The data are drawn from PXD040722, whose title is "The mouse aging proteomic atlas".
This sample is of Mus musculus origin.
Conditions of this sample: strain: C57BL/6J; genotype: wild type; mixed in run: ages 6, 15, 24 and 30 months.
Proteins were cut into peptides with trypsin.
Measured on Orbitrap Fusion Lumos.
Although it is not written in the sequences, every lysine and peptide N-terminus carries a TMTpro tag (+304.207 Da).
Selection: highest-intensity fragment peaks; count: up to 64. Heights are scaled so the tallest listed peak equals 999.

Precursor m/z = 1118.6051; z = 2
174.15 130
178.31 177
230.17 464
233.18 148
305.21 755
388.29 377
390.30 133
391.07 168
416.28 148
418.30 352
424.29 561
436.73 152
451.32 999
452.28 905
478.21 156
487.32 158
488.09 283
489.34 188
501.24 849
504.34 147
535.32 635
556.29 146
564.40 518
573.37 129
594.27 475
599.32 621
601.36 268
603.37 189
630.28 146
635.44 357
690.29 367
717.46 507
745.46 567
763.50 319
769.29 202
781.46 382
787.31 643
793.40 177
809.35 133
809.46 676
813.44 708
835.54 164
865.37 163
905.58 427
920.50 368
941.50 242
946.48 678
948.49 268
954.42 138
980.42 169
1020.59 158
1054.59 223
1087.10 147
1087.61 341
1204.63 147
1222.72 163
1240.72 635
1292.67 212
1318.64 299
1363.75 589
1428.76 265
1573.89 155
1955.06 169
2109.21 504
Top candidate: FM(ox)PIPM(ox)YDAAQALK
Estimated probability: 99%
Formula: C90[13C]14H164N18[15N]4O27S2
Monoisotopic mass: 2235.1929 Da
Precursor mass error: +1.2 ppm
Explained intensity: 39%
Source protein: F-actin-uncapping protein LRRC16A (Carmil1, Q6EDY6)
Residues: 635-648
Protein's organism: Mus musculus
Neutral mass: 2235.196 Da
Fragment annotation:
305.21: tag ion
424.29: a1
451.32: y1
452.28: b1
535.32: b2-CH4SO
564.40: y2
599.32: b2
635.44: y3
745.46: b4-CH4SO
763.50: y4
781.46: a4
809.46: b4
905.58: y6
1020.59: y7
1363.75: y10-CH4SO
1573.89: y12-CH4SO